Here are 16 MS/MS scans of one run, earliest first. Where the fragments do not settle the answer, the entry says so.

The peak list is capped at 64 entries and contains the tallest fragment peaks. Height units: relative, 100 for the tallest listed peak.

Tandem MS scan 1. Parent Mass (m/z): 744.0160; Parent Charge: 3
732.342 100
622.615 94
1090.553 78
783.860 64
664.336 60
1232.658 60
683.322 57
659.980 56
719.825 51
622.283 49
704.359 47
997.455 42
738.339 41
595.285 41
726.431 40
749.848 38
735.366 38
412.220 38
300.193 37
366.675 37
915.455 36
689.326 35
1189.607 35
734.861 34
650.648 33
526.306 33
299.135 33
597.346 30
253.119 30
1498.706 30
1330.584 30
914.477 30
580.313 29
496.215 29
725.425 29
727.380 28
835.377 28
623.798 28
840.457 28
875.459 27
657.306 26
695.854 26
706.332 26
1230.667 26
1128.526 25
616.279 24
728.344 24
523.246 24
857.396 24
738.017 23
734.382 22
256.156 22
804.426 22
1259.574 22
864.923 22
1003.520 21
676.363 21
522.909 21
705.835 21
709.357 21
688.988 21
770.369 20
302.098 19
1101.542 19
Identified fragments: 253.119 [y2 +SF], 664.336 [y6], 1498.706 [y13], 749.848 [y13^2], 997.455 [y18^2], 595.285 [b6], 732.342 [b7 +H], 366.675 [b7^2], 719.825 [b13^2], 783.860 [b14^2 +Q], 738.017 [p-18^3], 738.339 [p-17^3], 299.135 [internal PSN], 412.220 [internal PSNI]
Best hit: HVTGEAHPPDYPHQPSNISF (prob. 0.80)

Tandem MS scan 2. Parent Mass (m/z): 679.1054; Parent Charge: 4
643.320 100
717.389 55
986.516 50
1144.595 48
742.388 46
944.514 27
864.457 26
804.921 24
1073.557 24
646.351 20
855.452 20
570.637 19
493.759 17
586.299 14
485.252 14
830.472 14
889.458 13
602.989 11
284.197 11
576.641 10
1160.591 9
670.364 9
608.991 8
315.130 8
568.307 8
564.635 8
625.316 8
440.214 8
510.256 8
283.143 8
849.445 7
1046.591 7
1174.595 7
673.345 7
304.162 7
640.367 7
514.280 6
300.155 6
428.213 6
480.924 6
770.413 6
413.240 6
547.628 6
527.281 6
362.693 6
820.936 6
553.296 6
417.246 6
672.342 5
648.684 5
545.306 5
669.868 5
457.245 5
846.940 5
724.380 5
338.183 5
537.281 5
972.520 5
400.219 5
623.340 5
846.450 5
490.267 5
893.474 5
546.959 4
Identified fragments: 338.183 [y2 +YR], 485.252 [y3 +F], 586.299 [y4 +T], 643.320 [y5 +G], 742.388 [y6 +V], 889.458 [y7 +F], 986.516 [y8 +P], 493.759 [y8^2], 537.281 [y9^2 +S], 1174.595 [y10 +T], 440.214 [b5], 568.307 [b6 +K], 893.474 [b9 +PVE], 480.924 [b14^3], 770.413 [b15^2 +V], 820.936 [b16^2 +T], 547.628 [b16^3], 864.457 [b17^2 +S], 576.641 [b17^3], 608.991 [b18^3 +P], 625.316 [y5-18], 724.380 [y6-18], 362.693 [y6-18^2], 855.452 [b17-18^2], 400.219 [internal AAEK]
Best hit: APAAEKPVEKPGHQVTSPFVGTFYR (prob. 0.99)
Formula: C125H189N33O35
Specificity: one end was not made by the enzyme
Residues whose order the peaks leave open: A1-E5, P7-E9, K10-Q14, Y24-R25

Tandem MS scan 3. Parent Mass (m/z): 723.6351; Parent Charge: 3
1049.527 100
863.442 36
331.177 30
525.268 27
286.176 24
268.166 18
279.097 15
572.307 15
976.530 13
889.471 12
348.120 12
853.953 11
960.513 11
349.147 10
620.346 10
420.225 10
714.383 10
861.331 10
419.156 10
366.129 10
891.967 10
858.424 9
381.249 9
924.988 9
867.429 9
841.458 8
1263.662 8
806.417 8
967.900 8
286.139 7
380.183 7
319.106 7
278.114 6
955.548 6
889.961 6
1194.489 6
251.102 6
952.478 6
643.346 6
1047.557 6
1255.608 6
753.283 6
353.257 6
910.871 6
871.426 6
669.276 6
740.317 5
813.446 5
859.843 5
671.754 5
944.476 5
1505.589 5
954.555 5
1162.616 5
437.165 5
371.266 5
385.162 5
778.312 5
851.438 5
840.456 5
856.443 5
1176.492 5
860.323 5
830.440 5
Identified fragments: 380.183 [y3 +YPT], 861.331 [y14^2], 910.871 [y15^2 +V], 967.900 [y16^2 +N], 349.147 [b3 +AYN], 1505.589 [b13-18]
Best hit: AYNVDMEEAEHSFEHYPT (prob. 0.60)

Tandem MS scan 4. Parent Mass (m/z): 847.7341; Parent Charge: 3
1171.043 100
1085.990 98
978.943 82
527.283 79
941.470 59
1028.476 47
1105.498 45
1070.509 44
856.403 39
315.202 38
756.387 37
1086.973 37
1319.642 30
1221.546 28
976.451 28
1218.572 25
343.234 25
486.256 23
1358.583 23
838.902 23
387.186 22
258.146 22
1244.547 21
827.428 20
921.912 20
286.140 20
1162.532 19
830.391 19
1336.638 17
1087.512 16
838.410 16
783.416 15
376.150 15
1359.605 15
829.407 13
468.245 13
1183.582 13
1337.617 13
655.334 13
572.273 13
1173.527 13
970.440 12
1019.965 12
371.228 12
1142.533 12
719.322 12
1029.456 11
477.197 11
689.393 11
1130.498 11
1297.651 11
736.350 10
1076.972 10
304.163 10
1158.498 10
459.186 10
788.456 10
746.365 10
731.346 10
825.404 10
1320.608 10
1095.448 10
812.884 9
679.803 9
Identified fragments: no assignments
Best hit: no peptide assigned

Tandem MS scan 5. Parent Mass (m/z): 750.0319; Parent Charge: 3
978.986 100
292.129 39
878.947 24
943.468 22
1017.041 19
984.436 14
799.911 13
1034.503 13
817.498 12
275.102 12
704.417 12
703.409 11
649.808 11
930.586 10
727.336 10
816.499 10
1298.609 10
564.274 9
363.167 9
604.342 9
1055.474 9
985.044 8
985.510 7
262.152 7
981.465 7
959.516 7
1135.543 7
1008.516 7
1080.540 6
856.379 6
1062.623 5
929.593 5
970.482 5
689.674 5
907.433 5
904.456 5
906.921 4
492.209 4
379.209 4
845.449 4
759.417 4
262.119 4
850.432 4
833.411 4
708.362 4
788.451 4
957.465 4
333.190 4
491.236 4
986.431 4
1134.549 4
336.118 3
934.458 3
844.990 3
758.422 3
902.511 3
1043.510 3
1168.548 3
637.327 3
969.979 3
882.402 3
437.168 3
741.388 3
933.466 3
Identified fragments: no assignments
Best hit: no peptide assigned

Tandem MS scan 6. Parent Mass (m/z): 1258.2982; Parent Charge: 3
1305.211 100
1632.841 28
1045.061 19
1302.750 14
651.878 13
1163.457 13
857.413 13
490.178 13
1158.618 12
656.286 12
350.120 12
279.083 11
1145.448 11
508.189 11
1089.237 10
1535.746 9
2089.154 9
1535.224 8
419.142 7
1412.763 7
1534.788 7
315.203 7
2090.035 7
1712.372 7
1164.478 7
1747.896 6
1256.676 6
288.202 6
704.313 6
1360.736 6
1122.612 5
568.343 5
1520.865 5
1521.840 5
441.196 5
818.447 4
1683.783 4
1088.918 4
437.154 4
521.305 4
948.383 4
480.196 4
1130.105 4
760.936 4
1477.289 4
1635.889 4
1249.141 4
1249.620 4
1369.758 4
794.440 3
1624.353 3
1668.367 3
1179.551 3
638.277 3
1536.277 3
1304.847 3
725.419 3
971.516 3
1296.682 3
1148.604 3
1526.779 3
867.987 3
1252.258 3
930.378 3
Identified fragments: 315.203 [y3 +PAK], 568.343 [y6 +GPV], 794.440 [y8 +PE], 1302.750 [y13], 651.878 [y13^2], 725.419 [y14^2 +F], 1520.865 [y15 +A], 760.936 [y15^2], 1635.889 [y16 +D], 818.447 [y16^2], 867.987 [y17^2 +V], 1045.061 [y20^2 +PQE], 1130.105 [y22^2 +GL], 1158.618 [y23^2 +G], 1256.676 [y25^2 +PV], 1305.211 [y26^2 +P], 1412.763 [y28^2 +SQ], 1477.289 [y29^2 +E], 1534.788 [y30^2 +D], 1632.841 [y32^2 +PV], 1668.367 [y33^2 +A], 279.083 [b2 +M(ox)M], 350.120 [b3 +A], 437.154 [b4 +S], 508.189 [b5 +A], 704.313 [b7 +PV], 948.383 [b9 +DE], 1163.457 [b11 +SQ], 1683.783 [b17], 1296.682 [y26-17^2], 1360.736 [y27-17^2], 1624.353 [y32-17^2], 419.142 [b4-18], 490.178 [b5-18], 930.378 [b9-18], 1145.448 [b11-18], 480.196 [a5], 441.196 [internal PVDE], 521.305 [internal PPVGGL], 656.286 [internal PVDESQ]
Best hit: M(ox)MASAPVDESQPPVGGLPQEVDAFPAALRPEGPVPAK at M+1 (prob. 0.50); or MM(ox)ASAPVDESQPPVGGLPQEVDAFPAALRPEGPVPAK at M+1 (prob. 0.50)

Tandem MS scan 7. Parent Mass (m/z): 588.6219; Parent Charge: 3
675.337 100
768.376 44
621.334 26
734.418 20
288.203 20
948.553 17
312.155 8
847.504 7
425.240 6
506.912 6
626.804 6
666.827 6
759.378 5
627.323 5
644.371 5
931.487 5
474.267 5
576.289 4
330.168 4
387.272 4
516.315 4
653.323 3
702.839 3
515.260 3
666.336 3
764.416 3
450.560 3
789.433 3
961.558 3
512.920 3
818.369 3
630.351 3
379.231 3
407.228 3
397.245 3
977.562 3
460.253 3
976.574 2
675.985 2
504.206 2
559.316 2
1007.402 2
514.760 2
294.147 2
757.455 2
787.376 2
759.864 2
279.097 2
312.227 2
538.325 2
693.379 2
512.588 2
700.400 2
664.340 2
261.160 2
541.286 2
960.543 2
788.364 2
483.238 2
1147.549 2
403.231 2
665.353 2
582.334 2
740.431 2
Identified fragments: 288.203 [y2 +IR], 387.272 [y3 +V], 516.315 [y4 +E], 644.371 [y5 +Q], 757.455 [y6 +I], 379.231 [y6^2], 576.289 [y9^2 +NE(na)E], 626.804 [y10^2 +T], 675.337 [y11^2 +P], 450.560 [y11^3], 768.376 [y12^2 +W], 512.588 [y12^3], 1007.402 [b8], 740.431 [y6-17], 666.336 [y11-18^2], 666.827 [y11-17^2], 759.378 [y12-18^2], 759.864 [y12-17^2], 512.920 [y12^3 13C]
Best hit: DIWPTNEEIQEVIR + a sodium ion in place of a proton (+21.982 Da) (site open) (prob. 0.90)

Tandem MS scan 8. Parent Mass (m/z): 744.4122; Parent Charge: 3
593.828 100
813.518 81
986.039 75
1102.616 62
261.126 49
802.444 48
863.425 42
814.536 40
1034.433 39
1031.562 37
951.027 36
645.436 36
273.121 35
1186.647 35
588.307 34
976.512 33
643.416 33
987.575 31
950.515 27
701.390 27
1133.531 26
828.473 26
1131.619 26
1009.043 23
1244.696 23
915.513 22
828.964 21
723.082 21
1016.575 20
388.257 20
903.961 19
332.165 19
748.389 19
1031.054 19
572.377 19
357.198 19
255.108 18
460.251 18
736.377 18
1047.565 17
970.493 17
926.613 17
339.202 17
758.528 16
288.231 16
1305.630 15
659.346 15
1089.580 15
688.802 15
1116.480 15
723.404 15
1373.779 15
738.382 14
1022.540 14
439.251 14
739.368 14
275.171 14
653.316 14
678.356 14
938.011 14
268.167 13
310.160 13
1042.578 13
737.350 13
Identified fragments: 275.171 [y2 +QK], 388.257 [y3 +L], 572.377 [y5 +AL], 643.416 [y6 +A], 813.518 [y8 +GI], 926.613 [y9 +L], 938.011 [y18^2], 1031.054 [y19^2 +W], 357.198 [b3 +AVW], 1305.630 [b12], 653.316 [b12^2], 738.382 [b14^2 +LG], 1022.540 [y19-17^2], 1031.562 [y19^2 13C]
Best hit: AVWVN(deam)HTGPVDQLGIAALLQK (prob. 0.70); or AVWVNHTGPVDQ(deam)LGIAALLQK (prob. 0.10)

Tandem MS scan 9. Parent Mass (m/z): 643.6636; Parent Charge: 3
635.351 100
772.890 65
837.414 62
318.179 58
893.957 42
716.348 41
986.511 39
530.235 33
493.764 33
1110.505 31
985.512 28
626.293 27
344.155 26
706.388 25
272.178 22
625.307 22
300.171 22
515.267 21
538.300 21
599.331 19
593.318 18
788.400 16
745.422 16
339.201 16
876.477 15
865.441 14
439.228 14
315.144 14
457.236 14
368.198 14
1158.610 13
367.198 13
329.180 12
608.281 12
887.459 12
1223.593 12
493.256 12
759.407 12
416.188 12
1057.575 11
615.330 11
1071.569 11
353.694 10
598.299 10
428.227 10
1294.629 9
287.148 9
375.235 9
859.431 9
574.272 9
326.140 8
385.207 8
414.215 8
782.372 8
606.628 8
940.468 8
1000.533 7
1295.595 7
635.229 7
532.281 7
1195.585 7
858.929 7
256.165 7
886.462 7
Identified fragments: 375.235 [y3 +LSR], 538.300 [y4 +Y], 635.351 [y5 +P], 318.179 [y5^2], 706.388 [y6 +A], 353.694 [y6^2], 716.348 [y12^2], 772.890 [y13^2 +L], 837.414 [y14^2 +E], 893.957 [y15^2 +L], 256.165 [b3 +AAL], 385.207 [b4 +E], 1110.505 [b10], 1223.593 [b11 +L], 1294.629 [b12 +A], 367.198 [b4-18], 339.201 [internal GLAP]
Best hit: AALELFEQEGLAPYLSR and a sodium ion in place of a proton (+21.982 Da), position not fixed by the fragments (prob. 0.90)

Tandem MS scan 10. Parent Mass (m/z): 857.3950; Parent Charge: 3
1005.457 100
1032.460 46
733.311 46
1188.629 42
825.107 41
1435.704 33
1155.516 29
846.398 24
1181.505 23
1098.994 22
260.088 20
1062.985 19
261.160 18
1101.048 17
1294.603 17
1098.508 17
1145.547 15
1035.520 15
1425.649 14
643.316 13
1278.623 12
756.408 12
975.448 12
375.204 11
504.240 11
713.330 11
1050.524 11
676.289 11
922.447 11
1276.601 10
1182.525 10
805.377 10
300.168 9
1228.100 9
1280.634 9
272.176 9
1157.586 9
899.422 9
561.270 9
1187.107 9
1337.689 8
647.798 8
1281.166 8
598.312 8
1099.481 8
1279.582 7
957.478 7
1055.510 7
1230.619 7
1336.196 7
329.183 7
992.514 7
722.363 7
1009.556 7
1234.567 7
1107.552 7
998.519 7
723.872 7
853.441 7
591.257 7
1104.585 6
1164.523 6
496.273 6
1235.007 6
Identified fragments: 504.240 [y4], 676.289 [y6 +GD], 733.311 [y7 +G], 846.398 [y8 +I], 975.448 [y9 +E], 1032.460 [y10 +G], 1145.547 [y11 +I], 1276.601 [y12 +M], 899.422 [y17^2], 1005.457 [y19^2 +PD], 1062.985 [y20^2 +D], 1098.508 [y21^2 +A], 1155.516 [y22^2 +N], 261.160 [b2 +LF], 375.204 [b3 +N], 561.270 [b5 +AD], 1181.505 [b11], 1294.603 [b12 +I], 1425.649 [b13 +M]
Best hit: LFNADPDTDAVIMIGEIGGDAEER + a sodium ion in place of a proton (+21.982 Da) (site open) (prob. 0.90)

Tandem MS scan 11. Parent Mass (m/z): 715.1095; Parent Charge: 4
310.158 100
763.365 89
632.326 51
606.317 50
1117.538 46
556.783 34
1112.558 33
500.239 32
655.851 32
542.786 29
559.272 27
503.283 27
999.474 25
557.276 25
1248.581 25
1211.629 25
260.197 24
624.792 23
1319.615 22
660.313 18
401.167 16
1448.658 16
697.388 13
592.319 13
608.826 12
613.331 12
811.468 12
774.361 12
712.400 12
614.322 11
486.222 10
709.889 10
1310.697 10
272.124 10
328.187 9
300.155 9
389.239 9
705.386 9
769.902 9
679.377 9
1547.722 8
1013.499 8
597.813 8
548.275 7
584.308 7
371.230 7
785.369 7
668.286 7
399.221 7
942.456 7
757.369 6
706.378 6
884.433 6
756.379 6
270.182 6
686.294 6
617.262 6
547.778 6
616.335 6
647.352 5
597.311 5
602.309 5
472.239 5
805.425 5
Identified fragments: 260.197 [y2 +LK], 389.239 [y3 +E], 503.283 [y4 +N], 632.326 [y5 +E], 763.365 [y6 +M], 1117.538 [y7 +K(bio)], 559.272 [y7^2], 1248.581 [y8 +M], 624.792 [y8^2], 1319.615 [y9 +A], 660.313 [y9^2], 1448.658 [y10 +E], 1547.722 [y11 +V], 774.361 [y11^2], 272.124 [b3 +VGD], 401.167 [b4 +E], 500.239 [b5 +V], 757.369 [b7 +KE], 942.456 [b9 +GQ], 999.474 [b10 +G], 1112.558 [b11 +L], 556.783 [b11^2], 1211.629 [b12 +V], 606.317 [b12^2], 1310.697 [b13 +V], 655.851 [b13^2], 705.386 [b14^2 +V], 769.902 [b15^2 +E], 805.425 [b16^2 +A], 371.230 [y3-18], 547.778 [b11-18^2], 548.275 [b11-17^2], 597.311 [b12-18^2], 472.239 [a5], 270.182 [internal GLV], 300.155 [internal VEA], 328.187 [internal VVE], 399.221 [internal VVEA], 486.222 [internal MK(bio)], 617.262 [internal MK(bio)M]
Best hit: VGDEVKEGQGLVVVEAMK(bio)MENELK (prob. 0.90)
Formula: C122H205N31O41S3
Residues whose order the peaks leave open: V1-D3, K6-E7, G8-Q9, L23-K24

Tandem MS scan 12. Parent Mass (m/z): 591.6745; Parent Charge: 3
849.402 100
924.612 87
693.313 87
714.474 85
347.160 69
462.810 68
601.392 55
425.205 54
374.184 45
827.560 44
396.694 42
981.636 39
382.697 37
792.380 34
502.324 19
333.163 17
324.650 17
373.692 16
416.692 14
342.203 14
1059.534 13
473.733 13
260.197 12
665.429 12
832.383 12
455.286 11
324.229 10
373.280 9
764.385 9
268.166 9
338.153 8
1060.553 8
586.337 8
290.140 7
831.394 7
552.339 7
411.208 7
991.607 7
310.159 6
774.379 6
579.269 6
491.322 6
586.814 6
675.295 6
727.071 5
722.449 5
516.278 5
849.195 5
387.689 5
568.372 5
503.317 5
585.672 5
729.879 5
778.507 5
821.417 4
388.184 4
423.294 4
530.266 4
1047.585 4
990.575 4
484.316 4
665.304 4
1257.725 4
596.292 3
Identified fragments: 260.197 [y2 +LK], 373.280 [y3 +L], 502.324 [y4 +E], 601.392 [y5 +V], 714.474 [y6 +L], 827.560 [y7 +L], 924.612 [y8 +P], 462.810 [y8^2], 981.636 [y9 +G], 491.322 [y9^2], 579.269 [b3 +HSK(bio)], 290.140 [b3^2], 693.313 [b4 +N], 347.160 [b4^2], 792.380 [b5 +V], 396.694 [b5^2], 849.402 [b6 +G], 425.205 [b6^2], 473.733 [b7^2 +P], 1059.534 [b8 +L], 586.814 [b9^2 +L], 484.316 [y4-18], 338.153 [b4-18^2], 774.379 [b5-18], 387.689 [b5-18^2], 388.184 [b5-17^2], 831.394 [b6-18], 832.383 [b6-17], 416.692 [b6-17^2], 764.385 [a5], 585.672 [p-18^3], 268.166 [internal GPL], 324.229 [internal PLL], 342.203 [internal LVE], 423.294 [internal PLLV], 455.286 [internal LLVE], 552.339 [internal PLLVE]
Best hit: HSK(bio)NVGPLLVELLK (prob. 0.90)
Formula: C81H137N21O21S
Residues whose order the peaks leave open: H1-K3, L13-K14

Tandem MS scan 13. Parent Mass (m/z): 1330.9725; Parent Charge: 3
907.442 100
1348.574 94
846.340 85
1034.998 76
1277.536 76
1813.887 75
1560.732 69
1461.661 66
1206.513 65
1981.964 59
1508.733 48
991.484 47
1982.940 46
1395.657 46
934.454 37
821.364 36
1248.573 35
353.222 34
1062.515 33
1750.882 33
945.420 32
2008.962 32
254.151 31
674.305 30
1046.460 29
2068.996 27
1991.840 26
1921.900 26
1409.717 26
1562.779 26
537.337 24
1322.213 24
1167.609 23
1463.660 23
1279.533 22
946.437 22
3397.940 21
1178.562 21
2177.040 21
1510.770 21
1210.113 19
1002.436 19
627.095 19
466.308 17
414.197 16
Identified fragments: 846.340 [y8], 945.420 [y9 +V], 1046.460 [y10 +T], 1206.513 [y11 +C(cam)], 1277.536 [y12 +A], 1348.574 [y13 +A], 1461.661 [y14 +I], 1560.732 [y15 +V], 1813.887 [y18 +PGV], 907.442 [y18^2], 1981.964 [y20 +PA], 991.484 [y20^2], 2068.996 [y21 +S], 1034.998 [y21^2], 674.305 [b7], 821.364 [b8 +F], 934.454 [b9 +L], 1062.515 [b10 +Q], 1248.573 [b12 +DA], 1395.657 [b13 +F], 1508.733 [b14 +I], 1921.900 [b18], 2008.962 [b19 +S], 2177.040 [b21 +PA], 254.151 [internal PGV], 353.222 [internal PGVV], 414.197 [internal QEGV], 466.308 [internal PGVVI]
Best hit: SGITDAEFLQDAFIQEGVSPAPGVVIAAC(cam)TVGDDEDAPK at M+1 (prob. 0.90)
Formula: C173H269N43O63S
Residues whose order the peaks leave open: S1-E7, D11-A12, Q15-V18, P20-A21, P22-V24, G32-K39

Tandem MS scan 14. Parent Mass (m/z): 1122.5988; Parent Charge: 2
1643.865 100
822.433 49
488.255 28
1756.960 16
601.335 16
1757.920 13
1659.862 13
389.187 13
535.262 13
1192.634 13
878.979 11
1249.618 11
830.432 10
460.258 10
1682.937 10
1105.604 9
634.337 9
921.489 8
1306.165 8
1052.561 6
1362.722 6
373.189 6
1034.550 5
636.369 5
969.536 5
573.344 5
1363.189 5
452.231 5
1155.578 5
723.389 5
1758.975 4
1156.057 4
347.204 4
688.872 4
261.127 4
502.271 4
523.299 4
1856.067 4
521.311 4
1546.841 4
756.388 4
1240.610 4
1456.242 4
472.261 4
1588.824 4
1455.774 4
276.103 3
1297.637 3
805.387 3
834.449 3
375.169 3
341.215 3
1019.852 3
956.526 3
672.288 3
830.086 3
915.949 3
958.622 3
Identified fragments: 347.204 [y3 +ATR], 535.262 [y5 +GM], 634.337 [y6 +V], 834.449 [y8 +TV], 921.489 [y9 +S], 1034.550 [y10 +L], 1105.604 [y11 +A], 1192.634 [y12 +S], 1643.865 [y14 +PK(bio)], 822.433 [y14^2], 1756.960 [y15 +L], 878.979 [y15^2], 261.127 [b2 +LM(ox)], 389.187 [b3 +Q], 488.255 [b4 +V], 601.335 [b5 +L], 1052.561 [b7 +PK(bio)], 756.388 [b12^2], 452.231 [y9-18^2], 460.258 [a4], 573.344 [a5], 276.103 [internal M(ox)Q], 375.169 [internal M(ox)QV], 723.389 [internal PK(bio)SAL]
Best hit: LM(ox)QVLPK(bio)SALSTVVGMATR (prob. 0.90)
Formula: C97H170N26O28S3
Residues whose order the peaks leave open: L1-M2, P6-K7, G15-M16, A17-R19

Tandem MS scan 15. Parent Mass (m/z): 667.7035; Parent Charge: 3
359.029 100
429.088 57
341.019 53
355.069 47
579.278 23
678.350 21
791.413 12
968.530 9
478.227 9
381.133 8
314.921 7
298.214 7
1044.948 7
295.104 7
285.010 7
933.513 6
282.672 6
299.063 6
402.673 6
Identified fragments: 478.227 [y4], 579.278 [y5 +T], 678.350 [y6 +V], 791.413 [y7 +L], 933.513 [y9 +AA], 298.214 [b3 +LAL], 968.530 [b9]
Best hit: LALILEDAEVAALVTESSR at M+1 (prob. 0.90)
Formula: C87H150N22O31
Residues whose order the peaks leave open: L1-L3, I4-E9, E16-R19

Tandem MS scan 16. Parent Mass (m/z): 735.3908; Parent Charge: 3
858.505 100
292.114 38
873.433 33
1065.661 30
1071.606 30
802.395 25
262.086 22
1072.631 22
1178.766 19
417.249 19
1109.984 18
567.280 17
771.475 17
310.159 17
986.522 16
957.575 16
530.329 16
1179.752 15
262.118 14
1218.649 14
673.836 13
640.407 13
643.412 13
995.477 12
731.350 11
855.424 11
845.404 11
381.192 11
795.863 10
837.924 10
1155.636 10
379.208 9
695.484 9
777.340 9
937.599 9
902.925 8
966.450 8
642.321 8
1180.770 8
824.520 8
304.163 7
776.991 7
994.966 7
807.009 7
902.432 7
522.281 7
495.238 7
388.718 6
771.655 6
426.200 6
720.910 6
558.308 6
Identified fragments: 304.163 [y2 +ER], 417.249 [y3 +L], 530.329 [y4 +L], 643.412 [y5 +L], 771.475 [y6 +Q], 858.505 [y7 +S], 957.575 [y8 +V], 1071.606 [y9 +N], 1218.649 [y10 +M(ox)], 731.350 [b5], 802.395 [b6 +A], 873.433 [b7 +A], 986.522 [b8 +I], 567.280 [b9^2 +M(ox)], 673.836 [b11^2 +NV], 837.924 [b14^2 +SQL], 495.238 [b3-18], 855.424 [b7-18], 262.086 [internal M(ox)N]
Best hit: ASK(bio)AFAAIM(ox)NVSQLLLER (prob. 0.85)
Formula: C97H162N26O28S2
Residues whose order the peaks leave open: A1-F5, E17-R18

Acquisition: Organism of origin: Myxococcus xanthus. The sample: material: cells; treatment: biotin 100 µM and cephalexin 35 µg/ml; time: 4 h; medium: 1% CTT liquid medium; extract: streptavidin enrichment of biotinylated proteins, on-bead tryptic digest. Cleaved with trypsin. The instrument was Orbitrap Exploris 480, and the fragmentation method was HCD.